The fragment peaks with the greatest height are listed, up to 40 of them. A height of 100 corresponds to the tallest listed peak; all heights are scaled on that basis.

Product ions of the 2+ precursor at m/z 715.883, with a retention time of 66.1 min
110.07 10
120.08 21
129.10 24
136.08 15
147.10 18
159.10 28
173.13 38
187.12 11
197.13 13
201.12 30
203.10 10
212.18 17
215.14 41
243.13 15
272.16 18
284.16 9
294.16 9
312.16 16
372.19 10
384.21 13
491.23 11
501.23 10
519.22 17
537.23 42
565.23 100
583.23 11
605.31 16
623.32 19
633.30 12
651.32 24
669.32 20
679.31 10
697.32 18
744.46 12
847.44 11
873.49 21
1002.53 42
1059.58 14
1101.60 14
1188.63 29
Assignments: 873.49 -> y7, 1002.53 -> y8 +E, 1101.60 -> y9 +V, 1188.63 -> y10 +S, 243.13 -> b2 +EL, 312.16 -> b3-H2O, 215.14 -> a2
Plausible peptides: {"ELSVEEIEEIIK": "strong, 90%"}
Explained intensity: 22% | Bonds covered: 4 of 11 | Stretches of unproven order: E1-L2, E6-K12

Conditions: Peptides were produced with trypsin as the protease.